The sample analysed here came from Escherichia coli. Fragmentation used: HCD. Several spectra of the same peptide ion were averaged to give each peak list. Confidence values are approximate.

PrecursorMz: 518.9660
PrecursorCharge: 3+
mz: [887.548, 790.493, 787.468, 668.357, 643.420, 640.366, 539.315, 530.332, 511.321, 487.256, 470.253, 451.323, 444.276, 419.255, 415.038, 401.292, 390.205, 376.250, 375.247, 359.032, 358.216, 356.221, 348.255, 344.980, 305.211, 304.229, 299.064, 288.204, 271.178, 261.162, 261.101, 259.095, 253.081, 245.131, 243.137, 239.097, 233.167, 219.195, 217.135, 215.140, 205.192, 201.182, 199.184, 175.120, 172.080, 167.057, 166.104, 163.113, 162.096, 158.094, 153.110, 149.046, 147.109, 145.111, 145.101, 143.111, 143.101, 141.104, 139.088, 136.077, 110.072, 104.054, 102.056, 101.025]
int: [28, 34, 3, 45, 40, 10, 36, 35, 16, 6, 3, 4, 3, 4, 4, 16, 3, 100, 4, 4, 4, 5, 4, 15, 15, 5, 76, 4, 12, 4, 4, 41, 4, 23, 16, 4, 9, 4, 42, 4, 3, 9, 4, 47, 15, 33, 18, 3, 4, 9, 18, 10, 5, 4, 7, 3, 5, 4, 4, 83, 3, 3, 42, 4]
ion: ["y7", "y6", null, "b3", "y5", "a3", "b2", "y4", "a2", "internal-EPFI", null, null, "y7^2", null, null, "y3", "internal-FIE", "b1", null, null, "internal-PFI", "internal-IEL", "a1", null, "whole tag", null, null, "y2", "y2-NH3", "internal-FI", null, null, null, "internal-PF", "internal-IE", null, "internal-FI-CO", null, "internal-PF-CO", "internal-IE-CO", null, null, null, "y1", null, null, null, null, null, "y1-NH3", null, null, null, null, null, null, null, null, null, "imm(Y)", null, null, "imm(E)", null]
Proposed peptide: [+304.2054]-AYEPFIELLR
Conf.: 99%
Other possibilities: -
Calculated mass: 1553.8760 Da
Species: Escherichia coli
Stretches of unproven order: none